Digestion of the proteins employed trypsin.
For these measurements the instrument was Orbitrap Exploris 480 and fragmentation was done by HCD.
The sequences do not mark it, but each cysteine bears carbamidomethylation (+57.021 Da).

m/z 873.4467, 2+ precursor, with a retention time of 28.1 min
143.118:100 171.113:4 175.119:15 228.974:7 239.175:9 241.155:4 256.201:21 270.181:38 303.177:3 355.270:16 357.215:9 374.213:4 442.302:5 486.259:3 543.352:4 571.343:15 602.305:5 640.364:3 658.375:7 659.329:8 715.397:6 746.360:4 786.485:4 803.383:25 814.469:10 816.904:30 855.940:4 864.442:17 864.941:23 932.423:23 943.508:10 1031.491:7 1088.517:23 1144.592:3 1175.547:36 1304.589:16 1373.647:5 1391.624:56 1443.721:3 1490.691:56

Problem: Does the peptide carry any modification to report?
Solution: Yes, the peptide bears methylation on K2.

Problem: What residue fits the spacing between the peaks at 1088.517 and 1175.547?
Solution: Difference 87.030, in line with serine (S) (residue mass 87.032).

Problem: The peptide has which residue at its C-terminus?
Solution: R, arginine.

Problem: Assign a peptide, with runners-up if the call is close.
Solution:
#1 IK(+14.02)VSESGVEGSGPMAQR (confidence 90%)

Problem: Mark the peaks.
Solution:
175.119 → y(1)
303.177 → y(2)
374.213 → y(3)
602.305 → y(5)
659.329 → y(6)
746.360 → y(7)
803.383 → y(8)
932.423 → y(9)
1031.491 → y(10)
1088.517 → y(11)
1175.547 → y(12)
1304.589 → y(13)
1391.624 → y(14)
1490.691 → y(15)
816.904 → y(16)++
256.201 → b(2)
355.270 → b(3)
442.302 → b(4)
571.343 → b(5)
658.375 → b(6)
715.397 → b(7)
814.469 → b(8)
943.508 → b(9)
1144.592 → b(12)
1443.721 → b(15)
239.175 → b(2)-NH3
640.364 → b(6)-H2O
543.352 → a(5)
864.442 → prec-H2O++
864.941 → prec-NH3++

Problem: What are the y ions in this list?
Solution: y1, y2, y3, y5, y6, y7, y8, y9, y10, y11, y12, y13, y14, y15 and y16.

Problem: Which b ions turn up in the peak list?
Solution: b2, b3, b4, b5, b6, b7, b8, b9, b12 and b15.

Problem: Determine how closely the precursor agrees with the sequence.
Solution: The m/z calculates to 873.4462, so the error is +0.6 ppm.

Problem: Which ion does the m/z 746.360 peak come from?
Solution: The ion y(7) accounts for m/z 746.360: the last 7 residues (SGPMAQR), charge 1+.